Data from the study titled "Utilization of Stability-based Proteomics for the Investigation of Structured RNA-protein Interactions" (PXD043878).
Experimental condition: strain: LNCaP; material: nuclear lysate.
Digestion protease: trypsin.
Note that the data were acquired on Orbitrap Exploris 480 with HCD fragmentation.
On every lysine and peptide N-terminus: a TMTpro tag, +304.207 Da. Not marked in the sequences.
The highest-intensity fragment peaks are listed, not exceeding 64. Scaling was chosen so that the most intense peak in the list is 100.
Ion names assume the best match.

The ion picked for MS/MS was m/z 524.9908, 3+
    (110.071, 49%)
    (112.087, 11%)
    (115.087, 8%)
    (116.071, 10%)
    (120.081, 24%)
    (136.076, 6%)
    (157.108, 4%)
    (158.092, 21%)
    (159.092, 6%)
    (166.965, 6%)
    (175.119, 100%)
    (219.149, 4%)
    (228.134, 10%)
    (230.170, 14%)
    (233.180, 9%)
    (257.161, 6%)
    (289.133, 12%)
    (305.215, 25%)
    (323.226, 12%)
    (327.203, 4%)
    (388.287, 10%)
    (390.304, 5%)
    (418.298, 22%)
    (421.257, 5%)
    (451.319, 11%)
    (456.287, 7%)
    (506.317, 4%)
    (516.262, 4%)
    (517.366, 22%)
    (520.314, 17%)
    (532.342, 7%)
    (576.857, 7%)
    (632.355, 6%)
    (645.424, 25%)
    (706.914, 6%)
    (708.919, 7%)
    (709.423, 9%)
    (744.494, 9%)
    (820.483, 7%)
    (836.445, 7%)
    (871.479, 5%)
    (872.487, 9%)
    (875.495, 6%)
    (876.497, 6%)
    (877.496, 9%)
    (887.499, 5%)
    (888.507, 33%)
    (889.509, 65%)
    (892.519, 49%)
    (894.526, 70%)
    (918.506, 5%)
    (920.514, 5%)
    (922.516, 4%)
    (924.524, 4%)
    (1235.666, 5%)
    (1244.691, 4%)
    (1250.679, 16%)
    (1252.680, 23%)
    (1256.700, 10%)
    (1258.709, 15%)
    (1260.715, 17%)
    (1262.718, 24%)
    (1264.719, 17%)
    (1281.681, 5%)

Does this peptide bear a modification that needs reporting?
Negative.

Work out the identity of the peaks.
175.12 = y1, 305.22 = tag ion, 120.08 = immonium F, 158.09 = y1-NH3, 520.31 = b4(2+), 112.09 = immonium R-NH3, 836.45 = y7, 576.86 = b5(2+), 456.29 = b3(2+), 257.16 = y2-NH3, 421.26 = y3, 157.11 = y1-H2O

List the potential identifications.
KACQIFVR
Confidence: 0.99